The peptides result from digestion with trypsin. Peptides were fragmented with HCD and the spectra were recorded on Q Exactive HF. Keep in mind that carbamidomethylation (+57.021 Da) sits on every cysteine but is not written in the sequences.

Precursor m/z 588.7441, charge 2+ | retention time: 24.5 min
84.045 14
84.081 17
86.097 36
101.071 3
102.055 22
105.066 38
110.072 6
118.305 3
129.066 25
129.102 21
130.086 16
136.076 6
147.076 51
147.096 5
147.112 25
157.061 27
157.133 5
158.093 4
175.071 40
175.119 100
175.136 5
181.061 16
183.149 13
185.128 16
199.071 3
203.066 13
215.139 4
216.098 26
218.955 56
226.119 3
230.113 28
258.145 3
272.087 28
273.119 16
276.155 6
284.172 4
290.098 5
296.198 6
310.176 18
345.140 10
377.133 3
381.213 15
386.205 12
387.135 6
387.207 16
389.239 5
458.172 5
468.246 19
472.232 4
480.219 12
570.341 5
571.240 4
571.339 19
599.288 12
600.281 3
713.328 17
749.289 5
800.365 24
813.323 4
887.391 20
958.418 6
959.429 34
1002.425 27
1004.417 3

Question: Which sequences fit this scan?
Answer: {"SSDSSNMSAYK": 0.99}

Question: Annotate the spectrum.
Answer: 84.081 = K-NH3 immonium; 129.102 = y1-H2O; 130.086 = y1-NH3; 136.076 = Y immonium; 147.076 = a2; 147.112 = y1; 157.061 = b2-H2O; 175.071 = b2; 272.087 = b3-H2O; 290.098 = b3; 310.176 = y2; 377.133 = b4; 381.213 = y3; 468.246 = y4; 599.288 = y5; 713.328 = y6; 800.365 = y7; 887.391 = y8; 1002.425 = y9

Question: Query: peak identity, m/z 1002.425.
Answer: The annotation at m/z 1002.425 is y9, which stands for the last 9 residues (DSSNMSAYK), charge 1+.